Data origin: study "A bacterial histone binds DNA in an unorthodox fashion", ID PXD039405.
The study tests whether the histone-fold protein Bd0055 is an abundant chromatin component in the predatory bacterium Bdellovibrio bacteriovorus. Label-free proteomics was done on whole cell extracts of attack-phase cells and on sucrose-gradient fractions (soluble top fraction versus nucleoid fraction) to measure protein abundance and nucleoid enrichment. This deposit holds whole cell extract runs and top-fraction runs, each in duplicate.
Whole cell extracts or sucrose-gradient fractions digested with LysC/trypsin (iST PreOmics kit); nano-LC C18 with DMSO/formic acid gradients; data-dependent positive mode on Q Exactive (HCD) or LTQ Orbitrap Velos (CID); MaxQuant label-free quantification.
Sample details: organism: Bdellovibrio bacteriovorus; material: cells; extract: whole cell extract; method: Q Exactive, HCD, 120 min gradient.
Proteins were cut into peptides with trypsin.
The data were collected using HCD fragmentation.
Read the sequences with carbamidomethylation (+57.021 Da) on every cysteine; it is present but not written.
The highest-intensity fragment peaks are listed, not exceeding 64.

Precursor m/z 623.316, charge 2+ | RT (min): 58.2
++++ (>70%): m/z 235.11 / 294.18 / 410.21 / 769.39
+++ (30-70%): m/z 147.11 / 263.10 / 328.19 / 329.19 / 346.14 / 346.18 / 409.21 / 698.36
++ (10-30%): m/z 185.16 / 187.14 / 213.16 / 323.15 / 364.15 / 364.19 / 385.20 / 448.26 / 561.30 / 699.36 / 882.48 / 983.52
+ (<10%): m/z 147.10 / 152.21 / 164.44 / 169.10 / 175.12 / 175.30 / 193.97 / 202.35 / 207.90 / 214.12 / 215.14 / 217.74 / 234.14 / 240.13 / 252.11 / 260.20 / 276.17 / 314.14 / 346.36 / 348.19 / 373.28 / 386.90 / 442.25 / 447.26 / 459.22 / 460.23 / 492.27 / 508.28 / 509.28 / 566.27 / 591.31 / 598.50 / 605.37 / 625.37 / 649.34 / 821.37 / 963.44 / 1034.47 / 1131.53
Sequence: DFTIAHNVNSK
Confidence: 0.99
Competing matches: nothing close
Modified residues: none
Formula: C54H84N16O18
Monoisotopic mass: 1244.6149 Da
Share of listed intensity explained: 45%
Bond coverage: 9 of 10
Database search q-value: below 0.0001
Protein: Glyoxalase (B9G79_01415, A0A1Z3N4B4)
Protein positions: 71-81
Organism: Bdellovibrio bacteriovorus
Precursor neutral mass: 1244.617 Da
Order taken from the database: D1-F2
Matched peaks: y1 147.11, y2 234.14, y3 348.19, y4 447.26, y5 561.30, y6 698.36, y7 769.39, y7^2 385.20, y8 882.48, y9 983.52, y9^2 492.27, b2 263.10, b3 364.15, b3-H2O 346.14, b4-H2O 459.22, a2 235.11, internal TI-CO 187.14, internal NV 214.12, internal TI 215.14, internal HN 252.11, internal AHN 323.15